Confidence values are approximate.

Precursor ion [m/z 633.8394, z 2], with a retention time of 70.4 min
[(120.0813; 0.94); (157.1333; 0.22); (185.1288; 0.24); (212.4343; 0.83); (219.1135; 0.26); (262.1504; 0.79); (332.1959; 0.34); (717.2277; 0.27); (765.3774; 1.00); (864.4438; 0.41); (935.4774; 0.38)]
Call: LAFAVTSVTDSR
Chance of being right: 90%
Monoisotopic mass: 1265.6616 Da
Measured neutral mass: 1265.664 Da
Residues whose order the peaks leave open: L1-A2, T6-D10, S11-R12
Peak labels: 120.0813 = imm F, 157.1333 = a2, 185.1288 = b2, 219.1135 = internal AF, 262.1504 = y2, 332.1959 = b3, 765.3774 = y7, 864.4438 = y8, 935.4774 = y9

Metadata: Source species: Microbacterium sp. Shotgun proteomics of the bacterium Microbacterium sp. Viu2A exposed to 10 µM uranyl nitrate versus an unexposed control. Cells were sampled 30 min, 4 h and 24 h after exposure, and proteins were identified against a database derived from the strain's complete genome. The sample: strain: Viu2A. The proteins had been digested by trypsin. Which instrument? Q Exactive HF.